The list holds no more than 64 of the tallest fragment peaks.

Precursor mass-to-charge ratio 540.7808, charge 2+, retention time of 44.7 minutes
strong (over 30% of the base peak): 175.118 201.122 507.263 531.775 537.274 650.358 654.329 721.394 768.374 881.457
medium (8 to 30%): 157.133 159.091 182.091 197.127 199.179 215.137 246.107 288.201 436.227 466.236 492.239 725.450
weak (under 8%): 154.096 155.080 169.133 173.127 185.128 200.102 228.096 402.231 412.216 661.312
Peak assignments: 175.118: y1 +R, 436.227: y3 +FN, 507.263: y4 +A, 654.329: y5 +F, 768.374: y6 +N, 881.457: y7 +I, 200.102: b2 +QA, 182.091: b2-H2O, 531.775: p-H2O^2, 157.133: AI-CO internal, 185.128: AI internal
First choice: QAINFAFNR [firm]
PTMs: none; Elemental formula: C49H73N15O13; Intensity explained: 47%; Backbone bonds with an ion: 6 of 8; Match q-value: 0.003; Neutral mass: 1079.547 Da

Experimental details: Enzyme: trypsin. Mass spectrometer used: Q Exactive HF.